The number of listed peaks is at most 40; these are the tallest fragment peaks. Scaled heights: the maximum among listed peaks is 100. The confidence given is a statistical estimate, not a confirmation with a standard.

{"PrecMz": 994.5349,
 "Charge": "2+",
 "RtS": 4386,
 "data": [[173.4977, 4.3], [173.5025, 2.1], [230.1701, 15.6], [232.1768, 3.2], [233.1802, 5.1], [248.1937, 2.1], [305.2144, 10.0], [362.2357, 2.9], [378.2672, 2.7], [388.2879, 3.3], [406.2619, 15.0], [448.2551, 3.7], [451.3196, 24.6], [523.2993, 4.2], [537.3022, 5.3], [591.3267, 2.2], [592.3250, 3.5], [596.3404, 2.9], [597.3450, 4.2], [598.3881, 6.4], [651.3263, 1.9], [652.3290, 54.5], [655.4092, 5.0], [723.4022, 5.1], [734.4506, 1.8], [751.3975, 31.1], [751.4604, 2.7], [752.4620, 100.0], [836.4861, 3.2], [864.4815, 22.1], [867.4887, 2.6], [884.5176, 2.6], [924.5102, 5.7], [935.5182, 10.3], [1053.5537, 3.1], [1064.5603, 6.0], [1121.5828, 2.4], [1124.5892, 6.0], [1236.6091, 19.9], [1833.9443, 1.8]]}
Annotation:
- 451.3196: y1 +K[+304.2071]
- 598.3881: y2 +F
- 655.4092: y3 +G
- 752.4620: y4 +P
- 867.4887: y5 +D
- 924.5102: y6 +G
- 1053.5537: y7 +E
- 1124.5892: y8 +A
- 406.2619: b1 +[+304.2071]-T
- 537.3022: b2 +M
- 652.3290: b3 +D
- 751.3975: b4 +V
- 864.4815: b5 +I
- 935.5182: b6 +A
- 1064.5603: b7 +E
- 1121.5828: b8 +G
- 1236.6091: b9 +D
- 734.4506: y4-H2O
- 378.2672: a1
- 723.4022: a4
- 836.4861: a5
- 305.2144: whole tag
Peptide call: [+304.2071]-TMDVIAEGDPGFK[+304.2071]
Match probability: 0.99
PTMs: a TMTpro tag on the N-terminus and a TMTpro tag on K13
Intensity explained: 83%
Cleavages seen: 12 of 12
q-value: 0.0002

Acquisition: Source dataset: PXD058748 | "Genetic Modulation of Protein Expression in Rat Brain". This sample is of Rattus norvegicus origin. Sample conditions: material: whole brain. Proteins were digested with trypsin. Spectra were recorded on Orbitrap Fusion using HCD fragmentation.